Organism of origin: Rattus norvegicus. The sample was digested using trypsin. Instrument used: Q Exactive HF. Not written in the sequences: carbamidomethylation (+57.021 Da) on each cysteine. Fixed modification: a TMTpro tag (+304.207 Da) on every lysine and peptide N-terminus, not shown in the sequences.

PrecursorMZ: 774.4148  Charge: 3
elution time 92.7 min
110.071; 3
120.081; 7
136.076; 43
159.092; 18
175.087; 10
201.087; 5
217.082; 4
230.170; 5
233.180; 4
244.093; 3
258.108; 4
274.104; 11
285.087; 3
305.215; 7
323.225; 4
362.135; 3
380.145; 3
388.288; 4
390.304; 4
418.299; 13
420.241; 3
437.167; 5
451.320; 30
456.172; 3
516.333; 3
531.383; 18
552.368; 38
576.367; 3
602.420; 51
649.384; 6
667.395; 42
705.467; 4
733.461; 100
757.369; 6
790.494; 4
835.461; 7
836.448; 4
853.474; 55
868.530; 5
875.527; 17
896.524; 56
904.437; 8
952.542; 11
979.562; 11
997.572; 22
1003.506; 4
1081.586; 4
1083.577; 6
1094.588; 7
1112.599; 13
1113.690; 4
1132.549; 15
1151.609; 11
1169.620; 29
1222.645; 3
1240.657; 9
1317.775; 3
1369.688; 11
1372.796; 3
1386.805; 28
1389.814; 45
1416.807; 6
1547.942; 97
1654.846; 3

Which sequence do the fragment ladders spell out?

Given a precursor m/z of 774.4148 and a charge of 3+, the neutral mass equals 2320.223 Da.

Take water plus a proton (19.018) as the start and read the y series from the C-terminus:
y1 451.320: +432.302 = K(+304.21)
y2 552.368: +101.048 = T
y3 667.395: +115.027 = D
y4 853.474: +186.079 = W
y5 952.542: +99.068 = V
y6 1081.586: +129.044 = E
How far from the last y ion to MH+? 1239.64 = unidentified residues

The b ladder begins at 1.007 (a proton) and is read from the N-terminus:
b1 418.299: +417.292 = L/I with the terminal +304.21
b2 531.383: +113.084 = L/I
b3 602.420: +71.037 = A
b4 733.461: +131.041 = M
b5 896.524: +163.063 = Y
b6 997.572: +101.048 = T
b7 1112.599: +115.027 = D
b8 1169.620: +57.021 = G
b9 1240.657: +71.037 = A
b10 1369.688: +129.031 = E
b12 1654.846: +285.158 = a gap that could be E + R, or V + W
From: last b ion; to: whole peptide (MH+ - H2O); difference: 648.37 = unidentified residues

The peptide that matches is LIAMYTDGAEVWDTK, with a calculated mass of 2320.227 Da. These steps cannot tell L from I.

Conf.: 0.99
Peak identities: b4 733.461; b5 896.524; y4 853.474; b3 602.420; immonium Y 136.076; y3 667.395; y2 552.368; y1 451.320; b8 1169.620; b6 997.572; immonium W 159.092; b2 531.383; b1 418.299; b7 1112.599; y5 952.542; b10 1369.688; internal-TDG 274.104; b8-H2O 1151.609; b6-H2O 979.562; b9 1240.657; b7-H2O 1094.588; y4-H2O 835.461; cleaved tag 305.215; y3-H2O 649.384; a5 868.530; internal-AE 201.087; internal-YTDG 437.167; internal-TD 217.082; y4-NH3 836.448; y6 1081.586; a4 705.467; internal-GAE 258.108; a1 390.304; internal-DGA 244.093; internal-YTD-H2O 362.135; internal-YTD 380.145; b9-H2O 1222.645; b12 1654.846